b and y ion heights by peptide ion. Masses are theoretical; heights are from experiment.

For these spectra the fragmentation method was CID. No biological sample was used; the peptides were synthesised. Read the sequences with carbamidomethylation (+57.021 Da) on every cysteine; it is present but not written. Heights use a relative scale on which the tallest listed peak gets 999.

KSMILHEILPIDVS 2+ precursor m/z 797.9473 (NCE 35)
745.426   999 (b13^2+); 1065.613   806 (b9); 695.892   375 (b12^2+); 530.282   327 (y5); 952.528   194 (b8);
638.378   170 (b11^2+); 643.366   112 (y6); 710.402   76 (b6); 581.836   54 (b10^2+); 1022.552   46 (y9);
573.343   41 (b5); 1275.749   37 (b11); 839.444   33 (b7); 1135.636   28 (y10); 533.310   25 (b9^2+);
568.322   18 (y10^2+); 1390.776   18 (b12); 460.259   18 (b4); 885.493   15 (y8); 756.450   13 (y7);
1466.792   12 (y13); 1162.665   8 (b10); 320.145   8 (y3); 476.768   6 (b8^2+); 1248.720   6 (y11);
1379.760   3 (y12); 433.229   3 (y4); 347.175   2 (b3); 1489.845   1 (b13)

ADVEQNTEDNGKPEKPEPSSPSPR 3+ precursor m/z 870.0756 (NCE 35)
654.333   999 (y12^2+); 953.469   998 (y9); 803.913   989 (y15^2+); 1033.493   732 (y19^2+); 727.373   599 (y7);
925.948   495 (y17^2+); 976.471   355 (y18^2+); 1162.043   300 (y21^2+); 861.426   295 (y16^2+); 541.285   256 (y10^2+);
1307.659   255 (y12); 543.241   165 (b5); 543.289   165 (y5); 1301.560   163 (b12); 1002.401   140 (b9);
887.374   134 (b8); 758.332   90 (b7); 856.416   89 (y8); 415.182   87 (b4); 941.427   74 (b17^2+);
286.140   68 (b3); 456.257   68 (y4); 477.238   52 (y9^2+); 630.321   52 (y6); 1081.564   51 (y10);
1527.656   45 (b14); 1116.444   41 (b10); 718.381   38 (y13^2+); 1173.465   37 (b11); 1655.751   34 (b15);
272.148   14 (y5^2+); 272.172   14 (y2); 1125.511   12 (b21^2+); 1210.606   10 (y11); 657.284   10 (b6);
1492.775   9 (y14)

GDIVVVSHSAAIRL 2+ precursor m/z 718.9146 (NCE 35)
854.484   999 (y8); 953.553   837 (y9); 767.452   431 (y7); 1052.621   414 (y10); 630.393   370 (y6);
632.890   361 (y12^2+); 526.814   241 (y10^2+); 484.277   236 (b5); 653.367   226 (b13^2+); 385.208   221 (b4);
576.348   210 (y11^2+); 286.140   154 (b3); 543.361   148 (y5); 1149.626   129 (b12); 472.324   102 (y4);
583.345   91 (b6); 894.468   85 (b9); 288.203   82 (y2); 1036.542   74 (b11); 807.436   73 (b8);
1151.690   67 (y11); 670.377   57 (b7); 477.280   56 (y9^2+); 965.505   48 (b10); 401.287   46 (y3);
427.746   41 (y8^2+); 690.404   27 (y13^2+); 384.230   27 (y7^2+); 518.775   16 (b11^2+); 575.317   6 (b12^2+);
404.222   2 (b8^2+); 1264.774   1 (y12); 1305.727   1 (b13)

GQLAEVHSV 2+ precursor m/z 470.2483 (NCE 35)
641.325   999 (y6); 754.409   859 (y7); 186.087   559 (b2); 299.171   483 (b3); 570.288   354 (y5);
441.246   231 (y4); 370.208   213 (b4); 342.177   211 (y3); 598.320   140 (b6); 499.251   137 (b5);
411.709   67 (b8^2+); 377.708   50 (y7^2+); 735.378   39 (b7); 205.118   27 (y2); 822.410   18 (b8);
368.193   9 (b7^2+); 321.166   1 (y6^2+)

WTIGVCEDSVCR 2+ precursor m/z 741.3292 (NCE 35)
925.350   999 (y7); 1081.440   692 (y9); 597.766   600 (y10^2+); 1194.524   294 (y10); 521.250   159 (y4);
636.277   146 (y5); 383.163   145 (y6^2+); 1024.419   143 (y8); 765.320   141 (y6); 557.308   107 (b5);
335.150   84 (y2); 961.408   77 (b8); 648.290   65 (y11^2+); 434.218   51 (y3); 288.134   50 (b2);
1295.572   41 (y11); 458.240   36 (b4); 717.339   34 (b6); 1307.539   27 (b11); 846.381   25 (b7);
463.179   24 (y7^2+); 1147.509   18 (b10); 541.224   17 (y9^2+); 401.218   15 (b3); 1048.440   14 (b9)

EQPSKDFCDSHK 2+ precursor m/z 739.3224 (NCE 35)
610.772   999 (y10^2+); 666.270   645 (b11^2+); 1220.536   312 (y10); 674.801   223 (y11^2+); 371.204   159 (y3);
908.357   149 (y7); 793.330   146 (y6); 1107.441   126 (b9); 646.261   39 (y5); 832.384   34 (b7);
1331.532   32 (b11); 258.108   27 (b2); 1123.484   23 (y9); 1036.452   19 (y8); 1194.473   19 (b10);
518.729   18 (y8^2+); 284.172   17 (y2); 442.193   16 (b4); 562.245   11 (y9^2+); 570.288   8 (b5);
355.161   7 (b3); 992.414   7 (b8); 486.231   6 (y4); 416.695   5 (b7^2+)

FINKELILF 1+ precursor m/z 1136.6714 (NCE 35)
971.592   999 (b8); 858.508   774 (b7); 745.424   190 (b6); 632.340   72 (b5); 503.298   44 (b4);
876.519   26 (y7); 989.603   25 (y8); 762.476   17 (y6); 375.203   11 (b3); 392.254   7 (y3);
634.381   6 (y5); 505.338   1 (y4)

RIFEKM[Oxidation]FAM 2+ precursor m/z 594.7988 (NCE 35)
520.273   999 (b8^2+); 546.303   845 (b4); 674.398   544 (b5); 484.755   410 (b7^2+); 417.261   372 (b3);
821.434   370 (b6); 270.192   111 (b2); 368.164   106 (y3); 643.294   90 (y5); 515.199   89 (y4);
411.221   80 (b6^2+); 968.502   68 (b7); 221.095   62 (y2); 1032.489   30 (y8); 919.405   29 (y7);
772.337   26 (y6); 1039.539   26 (b8); 337.703   23 (b5^2+); 460.206   13 (y7^2+); 386.672   11 (y6^2+)